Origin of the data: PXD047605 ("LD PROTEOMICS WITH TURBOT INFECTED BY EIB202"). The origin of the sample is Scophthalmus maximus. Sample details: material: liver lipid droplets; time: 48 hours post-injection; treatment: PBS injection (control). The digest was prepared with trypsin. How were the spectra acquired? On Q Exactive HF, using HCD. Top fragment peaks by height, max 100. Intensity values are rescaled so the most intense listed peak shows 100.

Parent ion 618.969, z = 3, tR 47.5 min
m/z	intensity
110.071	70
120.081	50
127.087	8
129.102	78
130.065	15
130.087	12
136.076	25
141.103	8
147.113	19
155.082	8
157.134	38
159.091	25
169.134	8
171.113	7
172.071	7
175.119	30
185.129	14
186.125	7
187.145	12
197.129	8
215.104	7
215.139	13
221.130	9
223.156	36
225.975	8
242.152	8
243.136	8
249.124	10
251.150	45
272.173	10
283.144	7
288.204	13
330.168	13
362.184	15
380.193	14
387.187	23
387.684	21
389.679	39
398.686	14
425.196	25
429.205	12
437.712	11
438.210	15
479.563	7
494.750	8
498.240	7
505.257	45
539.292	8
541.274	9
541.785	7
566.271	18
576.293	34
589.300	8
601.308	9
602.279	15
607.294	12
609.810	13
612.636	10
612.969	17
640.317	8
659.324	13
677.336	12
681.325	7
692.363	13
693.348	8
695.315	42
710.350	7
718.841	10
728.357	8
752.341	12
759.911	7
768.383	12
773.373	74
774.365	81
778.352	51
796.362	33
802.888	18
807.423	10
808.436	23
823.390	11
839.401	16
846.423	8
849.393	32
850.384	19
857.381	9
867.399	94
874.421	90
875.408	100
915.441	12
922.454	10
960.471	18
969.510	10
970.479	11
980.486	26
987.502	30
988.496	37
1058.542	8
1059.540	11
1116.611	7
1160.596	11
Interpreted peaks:
175.12 y1
288.20 y2
505.26 y4
576.29 y5
677.34 y6
774.37 y7
387.68 y7^2
875.41 y8
438.21 y8^2
988.50 y9
494.75 y9^2
1059.54 y10
251.15 b2
380.19 b3
566.27 b4
695.32 b5
796.36 b6
398.69 b6^2
867.40 b7
980.49 b8
541.27 b9^2
659.32 y6-H2O
330.17 y6-H2O^2
429.21 y8-H2O^2
970.48 y9-H2O
362.18 b3-H2O
778.35 b6-H2O
389.68 b6-H2O^2
849.39 b7-H2O
425.20 b7-H2O^2
223.16 a2
839.40 a7
612.97 precursor-H2O^3
157.13 AL-CO internal
185.13 AL internal
187.15 LT-CO internal
197.13 LT-H2O internal
215.14 LT internal
243.14 LE internal
110.07 Imm-H
159.09 Imm-W
Peptide: HLEWETALTN(-nh3)TAGC(cam)LR
P(correct): 90%
Modified residues: ammonia loss on N10 and carbamidomethylation on C14 | Theoretical neutral mass: 1853.8730 Da | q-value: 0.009 | Residues whose order the peaks leave open: H1-L2, G13-C14